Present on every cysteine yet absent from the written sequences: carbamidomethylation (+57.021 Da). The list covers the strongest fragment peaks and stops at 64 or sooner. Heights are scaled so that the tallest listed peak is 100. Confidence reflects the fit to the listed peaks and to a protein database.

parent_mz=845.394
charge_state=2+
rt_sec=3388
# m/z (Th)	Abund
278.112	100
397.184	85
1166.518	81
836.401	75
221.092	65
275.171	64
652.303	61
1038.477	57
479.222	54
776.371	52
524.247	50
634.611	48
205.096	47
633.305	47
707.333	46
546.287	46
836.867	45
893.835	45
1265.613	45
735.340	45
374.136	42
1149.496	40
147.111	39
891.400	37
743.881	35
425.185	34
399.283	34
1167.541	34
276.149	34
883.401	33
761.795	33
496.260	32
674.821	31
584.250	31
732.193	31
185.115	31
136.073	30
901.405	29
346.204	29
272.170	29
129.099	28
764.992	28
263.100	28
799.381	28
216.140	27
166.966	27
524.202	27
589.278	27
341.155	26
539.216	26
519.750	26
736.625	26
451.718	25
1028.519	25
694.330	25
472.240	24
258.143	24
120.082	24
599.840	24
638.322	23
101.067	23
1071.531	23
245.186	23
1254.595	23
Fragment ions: immonium F at 120.082; immonium Y at 136.073; y1 at 147.111; GF internal at 205.096; b2 at 221.092; y2-NH3 at 258.143; FD internal at 263.100; y2 at 275.171; b3 at 278.112; y3 at 346.204; a4 at 397.184; b4 at 425.185; y9++ at 519.750; b5 at 524.247; y5 at 546.287; y11++ at 633.305; b6 at 652.303; y13++ at 735.340; y7 at 776.371; b7 at 799.381; p-H2O++ at 836.401; p-NH3++ at 836.867; y8 at 891.400; y9 at 1038.477; y10-NH3 at 1149.496; y10 at 1166.518; y11 at 1265.613
ID: GYGFVQFDTEEAAQK
Est. probability: 0.99
Mods: none
Molecular formula: C76H108N18O26
Intensity explained: 54%
Protein: Polyadenylate-binding protein (L484_027495, W9RY32)
Protein positions: 159-173
Order not shown by the fragments: G1-Y2, T9-E10, E11-A12

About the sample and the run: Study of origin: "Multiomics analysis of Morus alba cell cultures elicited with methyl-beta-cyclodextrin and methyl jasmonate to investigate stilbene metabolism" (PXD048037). Source organism: Morus alba. The sample: material: suspension culture cells; extract: total protein, phenol extraction, tryptic digest. Proteolytic enzyme: trypsin. Acquisition details: instrument 6550 iFunnel Q-TOF LC/MS, fragmentation CID.